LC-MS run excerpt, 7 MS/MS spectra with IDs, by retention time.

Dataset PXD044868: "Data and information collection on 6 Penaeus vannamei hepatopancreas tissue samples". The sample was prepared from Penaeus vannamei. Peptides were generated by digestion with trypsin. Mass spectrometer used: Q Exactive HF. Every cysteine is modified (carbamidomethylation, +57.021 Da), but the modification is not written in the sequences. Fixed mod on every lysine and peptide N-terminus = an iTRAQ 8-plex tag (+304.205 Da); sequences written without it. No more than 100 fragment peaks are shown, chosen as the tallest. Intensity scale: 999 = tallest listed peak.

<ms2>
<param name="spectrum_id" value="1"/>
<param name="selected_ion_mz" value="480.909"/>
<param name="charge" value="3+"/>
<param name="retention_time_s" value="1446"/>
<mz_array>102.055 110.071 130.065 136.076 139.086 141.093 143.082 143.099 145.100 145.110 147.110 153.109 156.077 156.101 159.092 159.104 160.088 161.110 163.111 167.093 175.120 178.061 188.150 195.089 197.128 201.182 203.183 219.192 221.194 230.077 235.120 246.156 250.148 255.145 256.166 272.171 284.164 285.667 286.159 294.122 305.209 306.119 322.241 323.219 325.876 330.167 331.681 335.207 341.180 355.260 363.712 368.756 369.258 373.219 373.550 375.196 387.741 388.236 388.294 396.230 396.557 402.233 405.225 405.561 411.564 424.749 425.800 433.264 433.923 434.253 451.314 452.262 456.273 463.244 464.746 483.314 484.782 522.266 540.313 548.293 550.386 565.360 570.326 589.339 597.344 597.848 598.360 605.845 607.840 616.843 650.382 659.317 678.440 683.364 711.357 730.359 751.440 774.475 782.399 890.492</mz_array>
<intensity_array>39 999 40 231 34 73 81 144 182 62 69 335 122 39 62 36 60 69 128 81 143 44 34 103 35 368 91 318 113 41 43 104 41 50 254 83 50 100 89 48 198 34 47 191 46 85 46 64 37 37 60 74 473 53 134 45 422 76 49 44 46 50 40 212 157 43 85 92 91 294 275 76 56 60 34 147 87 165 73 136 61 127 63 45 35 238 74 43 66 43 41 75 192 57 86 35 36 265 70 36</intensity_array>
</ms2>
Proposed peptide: EGGYAHFEAR
P(correct): 0.99
Explained intensity: 25%; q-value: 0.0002; Precursor neutral mass: 1439.705 Da
Labelled peaks:
175.12 → y1 +R
246.16 → y2 +A
375.20 → y3 +E
522.27 → y4 +F
659.32 → y5 +H
330.17 → y5++
730.36 → y6 +A
434.25 → b1 +E
548.29 → b3 +GG
711.36 → b4 +Y
782.40 → b5 +A
683.36 → a4
102.06 → E immonium
110.07 → H immonium
136.08 → Y immonium
305.21 → intact tag

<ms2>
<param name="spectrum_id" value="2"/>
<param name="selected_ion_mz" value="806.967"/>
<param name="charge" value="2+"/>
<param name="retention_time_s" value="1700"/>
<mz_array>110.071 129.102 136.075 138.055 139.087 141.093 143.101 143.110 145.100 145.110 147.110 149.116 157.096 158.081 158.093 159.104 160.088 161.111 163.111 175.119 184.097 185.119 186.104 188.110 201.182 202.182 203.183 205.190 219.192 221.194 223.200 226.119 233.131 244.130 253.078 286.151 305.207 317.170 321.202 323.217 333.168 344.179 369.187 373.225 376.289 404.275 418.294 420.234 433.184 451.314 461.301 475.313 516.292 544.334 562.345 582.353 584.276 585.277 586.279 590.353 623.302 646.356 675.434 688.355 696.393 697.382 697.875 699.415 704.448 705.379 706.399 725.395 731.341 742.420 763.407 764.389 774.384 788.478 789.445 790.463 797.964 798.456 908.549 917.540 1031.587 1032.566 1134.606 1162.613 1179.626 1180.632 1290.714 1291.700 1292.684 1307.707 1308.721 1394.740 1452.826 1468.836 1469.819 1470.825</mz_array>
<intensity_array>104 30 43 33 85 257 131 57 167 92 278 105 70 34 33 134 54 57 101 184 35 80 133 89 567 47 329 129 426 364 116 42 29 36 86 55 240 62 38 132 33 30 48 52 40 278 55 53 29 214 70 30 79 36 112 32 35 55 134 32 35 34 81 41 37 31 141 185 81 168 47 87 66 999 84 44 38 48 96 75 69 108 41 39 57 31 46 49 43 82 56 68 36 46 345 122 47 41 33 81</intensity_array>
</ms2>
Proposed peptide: REDLVNMK
P(correct): 0.90
Explained intensity: 10%; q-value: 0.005; Precursor neutral mass: 1611.919 Da
Labelled peaks:
451.31 → y1 +K
582.35 → y2 +M
696.39 → y3 +N
908.55 → y5 +LV
590.35 → b2 +RE
705.38 → b3 +D
917.54 → b5 +LV
1031.59 → b6 +N
516.29 → b6++
1162.61 → b7 +M
1134.61 → y7-H2O
688.36 → b3-NH3
797.96 → precursor-H2O++
798.46 → precursor-NH3++

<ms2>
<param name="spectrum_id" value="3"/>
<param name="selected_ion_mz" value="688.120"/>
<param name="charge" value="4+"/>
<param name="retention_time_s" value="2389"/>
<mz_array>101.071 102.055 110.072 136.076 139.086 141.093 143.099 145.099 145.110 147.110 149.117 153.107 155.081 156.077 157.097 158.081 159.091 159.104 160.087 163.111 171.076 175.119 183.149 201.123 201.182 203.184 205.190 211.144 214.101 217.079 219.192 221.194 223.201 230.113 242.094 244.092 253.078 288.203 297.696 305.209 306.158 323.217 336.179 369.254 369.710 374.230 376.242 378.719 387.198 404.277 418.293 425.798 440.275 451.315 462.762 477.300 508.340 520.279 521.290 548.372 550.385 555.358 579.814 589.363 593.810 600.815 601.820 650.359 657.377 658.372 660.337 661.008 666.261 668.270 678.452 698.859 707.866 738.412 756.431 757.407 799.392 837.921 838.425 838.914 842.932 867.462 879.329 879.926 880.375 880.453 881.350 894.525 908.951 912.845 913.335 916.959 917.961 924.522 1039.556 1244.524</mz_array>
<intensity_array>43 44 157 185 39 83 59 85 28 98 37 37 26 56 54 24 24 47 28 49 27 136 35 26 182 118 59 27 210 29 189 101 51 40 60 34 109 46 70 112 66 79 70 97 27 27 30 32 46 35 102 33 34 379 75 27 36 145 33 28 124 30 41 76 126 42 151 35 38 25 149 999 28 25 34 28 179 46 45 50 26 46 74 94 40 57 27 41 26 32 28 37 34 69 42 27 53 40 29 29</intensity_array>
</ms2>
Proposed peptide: LHGGSPANFLDVGGGATSEQVK
P(correct): 0.90
Explained intensity: 17%; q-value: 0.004; Taxon: Penaeus vannamei; Precursor neutral mass: 2748.451 Da
Labelled peaks:
451.32 → y1 +K
550.39 → y2 +V
678.45 → y3 +Q
894.53 → y5 +SE
418.29 → b1 +L
555.36 → b2 +H
756.43 → b5 +GGS
378.72 → b5++
924.52 → b7 +PA
462.76 → b7++
738.41 → b5-H2O
369.71 → b5-H2O++
698.86 → b11-NH3++
101.07 → Q immonium
102.06 → E immonium
110.07 → H immonium

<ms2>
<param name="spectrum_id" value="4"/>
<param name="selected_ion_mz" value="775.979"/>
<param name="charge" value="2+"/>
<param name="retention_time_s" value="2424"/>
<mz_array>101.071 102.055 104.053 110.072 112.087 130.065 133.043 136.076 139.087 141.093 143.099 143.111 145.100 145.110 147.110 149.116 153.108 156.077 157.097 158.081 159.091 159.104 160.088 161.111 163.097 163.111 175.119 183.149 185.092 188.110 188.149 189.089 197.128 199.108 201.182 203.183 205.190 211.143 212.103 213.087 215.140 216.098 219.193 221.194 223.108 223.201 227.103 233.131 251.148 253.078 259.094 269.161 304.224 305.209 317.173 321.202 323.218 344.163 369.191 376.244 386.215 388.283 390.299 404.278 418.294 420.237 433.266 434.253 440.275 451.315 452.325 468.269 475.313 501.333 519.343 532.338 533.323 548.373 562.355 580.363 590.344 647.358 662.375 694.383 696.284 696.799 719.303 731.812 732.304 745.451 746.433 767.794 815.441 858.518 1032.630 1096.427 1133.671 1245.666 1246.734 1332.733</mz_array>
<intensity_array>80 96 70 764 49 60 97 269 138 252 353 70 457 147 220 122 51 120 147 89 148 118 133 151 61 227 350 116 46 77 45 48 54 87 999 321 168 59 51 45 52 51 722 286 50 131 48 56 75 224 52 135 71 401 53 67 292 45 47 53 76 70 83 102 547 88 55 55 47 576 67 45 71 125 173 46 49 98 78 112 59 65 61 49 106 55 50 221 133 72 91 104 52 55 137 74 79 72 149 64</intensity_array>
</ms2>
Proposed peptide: LTPELIEK
P(correct): 0.90
Explained intensity: 15%; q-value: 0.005; Taxon: Penaeus vannamei; Precursor neutral mass: 1549.943 Da
Labelled peaks:
451.32 → y1 +K
580.36 → y2 +E
1032.63 → y6
1133.67 → y7 +T
418.29 → b1 +L
519.34 → b2 +T
745.45 → b4 +PE
858.52 → b5 +L
562.36 → y2-H2O
501.33 → b2-H2O
390.30 → a1
102.06 → E immonium

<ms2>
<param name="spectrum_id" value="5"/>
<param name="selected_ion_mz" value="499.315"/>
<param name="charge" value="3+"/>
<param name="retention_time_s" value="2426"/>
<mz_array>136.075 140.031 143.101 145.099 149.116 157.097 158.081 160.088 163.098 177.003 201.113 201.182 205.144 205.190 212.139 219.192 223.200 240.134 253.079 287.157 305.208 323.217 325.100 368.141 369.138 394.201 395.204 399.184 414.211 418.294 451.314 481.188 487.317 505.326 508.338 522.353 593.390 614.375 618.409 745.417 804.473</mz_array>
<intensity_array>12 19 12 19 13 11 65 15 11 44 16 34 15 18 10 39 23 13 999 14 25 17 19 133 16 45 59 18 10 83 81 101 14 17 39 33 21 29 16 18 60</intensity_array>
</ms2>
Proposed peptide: ISLADVAAK
P(correct): 0.90
Explained intensity: 14%; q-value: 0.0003; Taxon: Penaeus vannamei; Precursor neutral mass: 1494.923 Da
Labelled peaks:
451.31 → y1 +K
522.35 → y2 +A
593.39 → y3 +A
418.29 → b1 +I
505.33 → b2 +S
618.41 → b3 +L
804.47 → b5 +AD
487.32 → b2-H2O

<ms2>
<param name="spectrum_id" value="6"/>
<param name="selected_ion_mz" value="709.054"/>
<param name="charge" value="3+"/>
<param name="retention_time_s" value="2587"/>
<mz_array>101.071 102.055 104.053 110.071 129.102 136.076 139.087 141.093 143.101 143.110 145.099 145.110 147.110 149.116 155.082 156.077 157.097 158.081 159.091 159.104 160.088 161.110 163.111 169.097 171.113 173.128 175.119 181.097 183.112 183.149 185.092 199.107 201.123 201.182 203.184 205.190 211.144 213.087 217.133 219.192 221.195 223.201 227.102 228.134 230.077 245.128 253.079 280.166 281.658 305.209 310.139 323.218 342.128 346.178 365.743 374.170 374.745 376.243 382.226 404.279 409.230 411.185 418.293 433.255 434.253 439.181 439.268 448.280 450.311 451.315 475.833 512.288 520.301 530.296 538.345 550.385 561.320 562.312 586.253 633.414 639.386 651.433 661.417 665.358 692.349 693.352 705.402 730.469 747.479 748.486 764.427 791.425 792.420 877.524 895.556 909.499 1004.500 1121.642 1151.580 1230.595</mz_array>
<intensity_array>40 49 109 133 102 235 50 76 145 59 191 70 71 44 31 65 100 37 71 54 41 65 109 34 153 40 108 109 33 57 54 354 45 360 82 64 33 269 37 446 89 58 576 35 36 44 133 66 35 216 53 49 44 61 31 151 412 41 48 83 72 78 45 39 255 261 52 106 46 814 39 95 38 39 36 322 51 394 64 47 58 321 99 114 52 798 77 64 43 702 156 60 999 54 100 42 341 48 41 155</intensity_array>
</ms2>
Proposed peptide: EQMVPDPEFPTVK
P(correct): 0.99
Explained intensity: 65%; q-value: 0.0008; Taxon: Penaeus vannamei; Precursor neutral mass: 2124.140 Da
Labelled peaks:
451.32 → y1 +K
550.39 → y2 +V
651.43 → y3 +T
748.49 → y4 +P
374.75 → y4++
895.56 → y5 +F
448.28 → y5++
1121.64 → y7 +PE
434.25 → b1 +E
562.31 → b2 +Q
693.35 → b3 +M
792.42 → b4 +V
1004.50 → b6 +PD
1230.60 → b8 +PE
633.41 → y3-H2O
730.47 → y4-H2O
365.74 → y4-H2O++
665.36 → a3
764.43 → a4
171.11 → internal PT-CO
173.13 → internal TV-CO
181.10 → internal PT-H2O
183.11 → internal TV-H2O
185.09 → internal PD-CO
199.11 → internal PT
201.12 → internal TV
213.09 → internal PD
217.13 → internal FP-CO
227.10 → internal PE
245.13 → internal FP
310.14 → internal PDP
342.13 → internal DPE
346.18 → internal FPT
374.17 → internal PEF
439.18 → internal PDPE
586.25 → internal PDPEF
101.07 → Q immonium
102.06 → E immonium
104.05 → M immonium
305.21 → intact tag

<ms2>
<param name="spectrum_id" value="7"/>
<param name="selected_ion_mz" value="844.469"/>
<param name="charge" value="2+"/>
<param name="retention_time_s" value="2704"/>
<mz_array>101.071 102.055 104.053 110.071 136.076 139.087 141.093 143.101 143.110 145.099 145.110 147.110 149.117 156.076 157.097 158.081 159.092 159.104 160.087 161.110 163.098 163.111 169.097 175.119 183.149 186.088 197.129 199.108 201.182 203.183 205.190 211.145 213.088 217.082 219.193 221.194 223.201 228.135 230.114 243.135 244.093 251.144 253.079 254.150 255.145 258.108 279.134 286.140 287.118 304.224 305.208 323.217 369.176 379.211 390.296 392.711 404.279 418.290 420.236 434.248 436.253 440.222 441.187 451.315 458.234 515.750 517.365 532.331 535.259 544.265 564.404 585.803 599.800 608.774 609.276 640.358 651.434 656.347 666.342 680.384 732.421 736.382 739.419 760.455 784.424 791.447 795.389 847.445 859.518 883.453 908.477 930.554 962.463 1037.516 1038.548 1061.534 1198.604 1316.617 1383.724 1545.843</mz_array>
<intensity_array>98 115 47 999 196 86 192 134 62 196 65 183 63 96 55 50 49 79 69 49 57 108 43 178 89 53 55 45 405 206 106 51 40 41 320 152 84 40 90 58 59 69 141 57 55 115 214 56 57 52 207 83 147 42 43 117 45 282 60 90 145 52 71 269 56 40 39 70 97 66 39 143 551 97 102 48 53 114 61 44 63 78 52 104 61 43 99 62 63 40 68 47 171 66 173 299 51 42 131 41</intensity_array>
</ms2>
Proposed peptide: MTEELESLK
P(correct): 0.90
Explained intensity: 9%; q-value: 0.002; Taxon: Penaeus vannamei; Precursor neutral mass: 1686.923 Da
Labelled peaks:
451.32 → y1 +K
564.40 → y2 +L
651.43 → y3 +S
436.25 → b1 +M
666.34 → b3 +TE
795.39 → b4 +E
908.48 → b5 +L
1037.52 → b6 +E
102.06 → E immonium
104.05 → M immonium